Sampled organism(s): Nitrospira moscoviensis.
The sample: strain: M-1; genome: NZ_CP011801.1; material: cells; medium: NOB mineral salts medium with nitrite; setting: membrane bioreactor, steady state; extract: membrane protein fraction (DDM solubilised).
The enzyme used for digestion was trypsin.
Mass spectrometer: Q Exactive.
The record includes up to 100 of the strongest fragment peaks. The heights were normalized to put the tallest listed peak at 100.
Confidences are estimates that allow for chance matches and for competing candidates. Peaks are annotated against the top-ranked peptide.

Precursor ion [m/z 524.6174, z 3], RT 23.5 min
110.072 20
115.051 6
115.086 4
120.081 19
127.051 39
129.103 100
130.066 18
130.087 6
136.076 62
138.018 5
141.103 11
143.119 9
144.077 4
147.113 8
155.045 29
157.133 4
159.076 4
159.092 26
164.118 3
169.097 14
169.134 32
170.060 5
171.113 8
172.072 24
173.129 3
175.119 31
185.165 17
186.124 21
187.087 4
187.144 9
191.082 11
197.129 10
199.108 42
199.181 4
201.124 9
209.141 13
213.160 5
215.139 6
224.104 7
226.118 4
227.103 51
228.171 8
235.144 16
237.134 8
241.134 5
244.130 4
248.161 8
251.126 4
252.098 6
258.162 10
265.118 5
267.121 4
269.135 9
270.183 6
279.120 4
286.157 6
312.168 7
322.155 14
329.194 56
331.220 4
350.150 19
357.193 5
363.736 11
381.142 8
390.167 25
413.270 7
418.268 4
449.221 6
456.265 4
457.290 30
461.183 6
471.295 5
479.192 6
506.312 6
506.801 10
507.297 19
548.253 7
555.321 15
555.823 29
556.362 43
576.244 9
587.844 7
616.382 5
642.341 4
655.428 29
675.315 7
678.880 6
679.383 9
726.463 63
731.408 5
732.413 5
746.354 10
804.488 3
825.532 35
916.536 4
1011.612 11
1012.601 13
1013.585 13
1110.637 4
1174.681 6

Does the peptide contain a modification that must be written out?
No modification to report.

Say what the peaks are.
136.076 = imm(Y) | 144.077 = a2 | 155.045 = b2-NH3 | 159.092 = imm(W) | 172.072 = b2 | 175.119 = y1 | 241.134 = a3 | 252.098 = b3-NH3 | 270.183 = internal-VAV | 312.168 = y3-NH3 | 329.194 = y3 | 357.193 = internal-WVA | 363.736 = y7^2+ | 381.142 = b4-NH3 | 390.167 = internal-PEY | 413.270 = y8^2+ | 449.221 = internal-YWV | 456.265 = internal-WVAV | 457.290 = y4 | 461.183 = internal-EYW-H2O | 479.192 = internal-EYW | 506.312 = y9^2+ | 556.362 = y5 | 576.244 = internal-PEYW | 587.844 = y10^2+ | 655.428 = y6 | 675.315 = internal-PEYWV | 726.463 = y7 | 746.354 = internal-PEYWVA | 825.532 = y8 | 1011.612 = y9 | 1174.681 = y10

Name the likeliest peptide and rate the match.
GNPEYWVAVVKPGR
Confidence: firm, 99%

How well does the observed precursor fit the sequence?
+3.0 ppm, based on a calculated m/z of 524.6158.

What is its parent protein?
Large ribosomal subunit protein uL16 (rplP, A0A0K2G9J2), residues 88 to 101.